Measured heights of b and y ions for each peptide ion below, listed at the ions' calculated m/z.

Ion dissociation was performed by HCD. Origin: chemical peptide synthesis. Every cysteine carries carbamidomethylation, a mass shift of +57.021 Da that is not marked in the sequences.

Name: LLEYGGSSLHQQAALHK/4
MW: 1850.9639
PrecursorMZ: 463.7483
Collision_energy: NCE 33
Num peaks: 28
147.113 25 y1
227.175 75 b2
234.650 1 y4^2+
284.172 64 y2
356.218 23 b3
378.212 1 y10^3+
397.256 20 y3
407.223 4 y11^3+
466.757 60 y8^2+
468.293 28 y4
499.592 1 y14^3+
519.281 6 b4
523.299 22 y9^2+
539.330 19 y5
566.815 37 y10^2+
576.303 4 b5
580.301 5 y16^3+
593.299 2 b11^2+
610.331 27 y11^2+
633.324 3 b6
638.841 23 y12^2+
657.328 1 b12^2+
667.352 100 y13^2+
748.884 17 y14^2+
795.447 24 y7
932.506 21 y8
1045.590 4 y9
1132.622 1 y10

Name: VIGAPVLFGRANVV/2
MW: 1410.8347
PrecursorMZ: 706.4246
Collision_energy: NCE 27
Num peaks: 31
118.086 1 y1
213.160 29 b2
217.155 3 y2
270.181 67 b3
331.198 1 y3
341.218 37 b4
402.235 1 y4
438.271 5 b5
536.319 49 y10^2+
537.340 5 b6
541.329 1 b11^2+
558.336 2 y5
571.838 3 y11^2+
598.351 5 b12^2+
600.348 1 y12^2+
615.357 15 y6
647.885 4 b13^2+
650.424 3 b7
656.890 2 y13^2+
762.426 20 y7
797.492 2 b8
854.513 1 b9
875.510 19 y8
974.578 5 y9
1010.615 1 b10
1071.631 100 y10
1081.652 1 b11
1142.668 2 y11
1195.695 2 b12
1199.690 30 y12
1312.774 1 y13

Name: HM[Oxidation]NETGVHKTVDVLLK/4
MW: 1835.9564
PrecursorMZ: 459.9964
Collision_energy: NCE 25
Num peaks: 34
147.113 22 y1
187.144 3 y3^2+
260.197 13 y2
264.597 19 b4^2+
285.102 4 b2
315.121 11 b5^2+
351.554 7 y9^3+
373.281 21 y3
384.576 4 y10^3+
399.145 23 b3
403.584 14 y11^3+
417.536 3 b11^3+
437.266 29 y12^3+
455.879 18 b12^3+
458.297 3 y8^2+
472.349 18 y4
488.902 7 b13^3+
525.743 3 b9^2+
526.596 10 b14^3+
526.827 59 y9^2+
528.187 48 b4
564.291 8 b15^3+
567.306 2 y15^3+
576.267 3 b10^2+
576.361 13 y10^2+
587.376 23 y5
604.872 100 y11^2+
655.396 36 y12^2+
686.256 19 b6
732.849 13 b13^2+
785.325 6 b7
787.492 10 y7
789.391 16 b14^2+
915.587 3 y8

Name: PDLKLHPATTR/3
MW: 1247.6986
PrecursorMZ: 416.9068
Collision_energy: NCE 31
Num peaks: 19
175.119 22 y1
213.087 24 b2
273.156 64 y5^2+
276.167 3 y2
326.171 5 b3
341.685 11 y6^2+
352.708 12 b6^2+
377.214 19 y3
398.227 8 y7^2+
448.251 31 y4
454.266 3 b4
462.275 18 y8^2+
518.817 25 y9^2+
545.304 100 y5
567.350 8 b5
576.330 37 y10^2+
682.363 25 y6
704.409 10 b6
795.447 13 y7

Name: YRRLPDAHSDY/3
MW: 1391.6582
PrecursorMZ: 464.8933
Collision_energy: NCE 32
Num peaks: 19
182.081 31 y1
238.640 5 b3^2+
295.182 1 b4^2+
297.108 11 y2
320.172 1 b2
384.140 1 y3
401.222 100 b6^2+
436.741 48 b7^2+
476.273 2 b3
505.270 63 b8^2+
521.199 1 y4
548.786 11 b9^2+
592.236 2 y5
606.299 50 b10^2+
615.305 12 y10^2+
686.410 1 b5
801.437 4 b6
804.316 1 y7
872.474 4 b7

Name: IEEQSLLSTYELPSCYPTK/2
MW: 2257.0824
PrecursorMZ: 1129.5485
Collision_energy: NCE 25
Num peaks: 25
147.113 6 y1
243.134 6 b2
345.213 35 y3
372.177 8 b3
500.235 8 b4
508.277 8 y4
587.267 15 b5
668.307 3 y5
700.351 35 b6
755.339 4 y6
852.392 100 y7
900.467 4 b8
965.476 30 y8
1001.515 3 b9
1008.485 4 y17^2+
1094.519 26 y9
1164.578 5 b10
1257.582 28 y10
1293.621 10 b11
1358.630 30 y11
1406.705 9 b12
1445.662 72 y12
1558.746 38 y13
1671.830 8 y14
1758.862 9 y15